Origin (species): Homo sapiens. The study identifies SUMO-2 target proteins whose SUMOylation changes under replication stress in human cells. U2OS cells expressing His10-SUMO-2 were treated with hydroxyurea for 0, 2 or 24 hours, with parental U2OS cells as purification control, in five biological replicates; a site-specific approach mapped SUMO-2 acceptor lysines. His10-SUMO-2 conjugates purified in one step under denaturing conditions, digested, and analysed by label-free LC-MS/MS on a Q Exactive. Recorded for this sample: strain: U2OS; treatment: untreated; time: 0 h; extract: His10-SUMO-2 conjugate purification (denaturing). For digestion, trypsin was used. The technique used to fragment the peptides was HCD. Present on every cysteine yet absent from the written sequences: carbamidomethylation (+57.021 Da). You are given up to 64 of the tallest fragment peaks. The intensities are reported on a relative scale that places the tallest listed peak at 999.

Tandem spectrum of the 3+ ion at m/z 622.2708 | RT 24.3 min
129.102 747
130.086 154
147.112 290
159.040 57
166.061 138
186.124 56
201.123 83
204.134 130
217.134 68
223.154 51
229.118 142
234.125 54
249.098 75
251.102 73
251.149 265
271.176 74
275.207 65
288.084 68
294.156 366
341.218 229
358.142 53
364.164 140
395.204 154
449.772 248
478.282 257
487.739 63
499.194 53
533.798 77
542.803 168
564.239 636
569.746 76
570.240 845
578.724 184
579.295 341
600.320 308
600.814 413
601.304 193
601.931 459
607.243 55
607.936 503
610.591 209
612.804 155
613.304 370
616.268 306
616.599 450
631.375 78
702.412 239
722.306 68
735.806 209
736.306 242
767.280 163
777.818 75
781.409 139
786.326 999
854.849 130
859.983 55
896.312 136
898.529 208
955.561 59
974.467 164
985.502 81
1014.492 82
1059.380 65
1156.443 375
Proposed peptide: [Carbamyl]-IHTGEKPYECDQCGK, 0.99
Mods: carbamylation on the N-terminus; Molecular formula: C76H117N23O28S2; Precursor mass error: +1.4 ppm; Intensity explained: 47%; Backbone bonds with an ion: 11 of 14; Protein: Zinc finger protein ZFP2 (ZFP2, Q6ZN57); Location: 403-417; Species: Homo sapiens; Observed mass: 1863.791 Da
Fragment matches: 129.10 = a1 | 130.09 = y1-NH3 | 147.11 = y1 | 186.12 = y2-H2O | 204.13 = y2 | 294.16 = b2 | 364.16 = y3 | 395.20 = b3 | 570.24 = y14³⁺ | 578.72 = y9²⁺ | 607.24 = y5 | 616.27 = parent-H2O³⁺ | 616.60 = parent-NH3³⁺ | 735.81 = y12²⁺ | 736.31 = y12²⁺ iso1 | 767.28 = y6 | 777.82 = y13-NH3²⁺ | 786.33 = y13²⁺ | 854.85 = y14²⁺ | 896.31 = y7 | 1059.38 = y8 | 1156.44 = y9